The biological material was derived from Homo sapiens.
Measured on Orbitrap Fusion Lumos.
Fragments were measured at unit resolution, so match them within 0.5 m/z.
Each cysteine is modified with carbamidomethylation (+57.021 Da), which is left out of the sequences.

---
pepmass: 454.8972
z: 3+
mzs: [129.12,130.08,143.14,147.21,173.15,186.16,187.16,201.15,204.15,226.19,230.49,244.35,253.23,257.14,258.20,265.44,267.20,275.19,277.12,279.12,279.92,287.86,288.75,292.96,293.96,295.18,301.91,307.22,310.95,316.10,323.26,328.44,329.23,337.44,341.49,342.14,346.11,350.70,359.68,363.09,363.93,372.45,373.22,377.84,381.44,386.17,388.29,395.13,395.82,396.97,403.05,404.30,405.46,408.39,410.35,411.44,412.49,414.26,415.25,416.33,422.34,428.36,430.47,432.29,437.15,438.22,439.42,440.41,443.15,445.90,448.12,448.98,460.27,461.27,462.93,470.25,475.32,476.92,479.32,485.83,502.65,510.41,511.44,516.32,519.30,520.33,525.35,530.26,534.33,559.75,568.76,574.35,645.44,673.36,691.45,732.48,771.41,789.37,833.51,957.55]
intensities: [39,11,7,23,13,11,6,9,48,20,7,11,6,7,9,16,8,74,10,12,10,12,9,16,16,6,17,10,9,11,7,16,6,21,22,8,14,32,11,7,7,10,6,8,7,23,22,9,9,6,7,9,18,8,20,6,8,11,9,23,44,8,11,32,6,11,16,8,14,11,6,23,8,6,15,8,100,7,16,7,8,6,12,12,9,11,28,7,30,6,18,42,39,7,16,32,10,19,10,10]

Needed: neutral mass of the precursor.
Subtract 1.00728 from the m/z and multiply the result by 3: 1361.670 Da.

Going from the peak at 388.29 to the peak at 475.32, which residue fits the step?
The gap is 87.03, which matches serine (S), residue mass 87.03.

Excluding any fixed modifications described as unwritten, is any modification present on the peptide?
Yes: phosphorylation on S3.

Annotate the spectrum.
129.12 = y1-H2O; 147.21 = y1; 186.16 = y2-H2O; 204.15 = y2; 226.19 = b2; 267.20 = b5-H3PO4++; 275.19 = y3; 287.86 = y6++; 310.95 = b6-H3PO4++; 323.26 = y7++; 350.70 = b6-H2O++; 359.68 = b6++; 388.29 = y4; 395.13 = b7++; 422.34 = parent-H3PO4+++; 432.29 = b4-H3PO4; 439.42 = b9-H3PO4++; 448.98 = parent-H2O+++; 475.32 = y5; 476.92 = y10-H2O++; 485.83 = y10++; 520.33 = y11-H3PO4++; 530.26 = b4; 559.75 = b12-H3PO4++; 574.35 = y6; 645.44 = y7; 732.48 = y8; 789.37 = b7; 833.51 = y9

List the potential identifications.
KPS[+79.9663]HTSAVSIAGK (confidence 0.98)

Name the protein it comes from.
Echinoderm microtubule-associated protein-like 4 (EML4, Q9HC35), residues 92 to 104.